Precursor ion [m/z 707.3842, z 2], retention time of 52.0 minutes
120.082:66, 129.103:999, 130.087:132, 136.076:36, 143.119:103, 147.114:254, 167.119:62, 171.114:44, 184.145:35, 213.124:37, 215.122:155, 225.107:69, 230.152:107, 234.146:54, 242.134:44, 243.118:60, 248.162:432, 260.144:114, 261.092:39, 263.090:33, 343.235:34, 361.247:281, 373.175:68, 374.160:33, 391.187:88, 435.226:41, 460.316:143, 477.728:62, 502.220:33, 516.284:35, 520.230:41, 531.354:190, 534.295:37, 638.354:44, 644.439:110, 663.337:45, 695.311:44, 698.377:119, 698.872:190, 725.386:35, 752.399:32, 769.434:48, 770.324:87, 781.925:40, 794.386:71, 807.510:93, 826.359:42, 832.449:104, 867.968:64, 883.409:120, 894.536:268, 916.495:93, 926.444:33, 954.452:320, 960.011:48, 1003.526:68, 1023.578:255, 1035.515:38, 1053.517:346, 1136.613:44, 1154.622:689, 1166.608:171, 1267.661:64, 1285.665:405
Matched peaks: y1-H2O at 129.103, y1-NH3 at 130.087, imm Y at 136.076, int. AV-CO at 143.119, y1 at 147.114, int. AV at 171.114, y2-H2O at 230.152, b2-H2O at 242.134, b2-NH3 at 243.118, y2 at 248.162, b2 at 260.144, int. ME at 261.092, int. MM at 263.090, y3-H2O at 343.235, y3 at 361.247, b3-H2O at 373.175, b3-NH3 at 374.160, b3 at 391.187, int. SYIA at 435.226, y4 at 460.316, b8²⁺ at 477.728, b4-H2O at 502.220, b4 at 520.230, y5 at 531.354, y6 at 644.439, precursor-H2O²⁺ at 698.377, precursor-NH3²⁺ at 698.872, b6 at 770.324, y7 at 807.510, b7 at 883.409, y8 at 894.536, b8 at 954.452, y9 at 1023.578, b9-H2O at 1035.515, b9 at 1053.517, y10-H2O at 1136.613, y10 at 1154.622, b10 at 1166.608, b11 at 1267.661, y11 at 1285.665
Interpretation: KMMESYIAVLTK
How sure: secure, 99%
PTMs: none
Theoretical neutral mass: 1412.7407 Da
Intensity explained: 83%
Bond coverage: 11 of 11
Observed mass: 1412.754 Da

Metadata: Source organism: Homo sapiens. The experiment used HCD for fragmentation.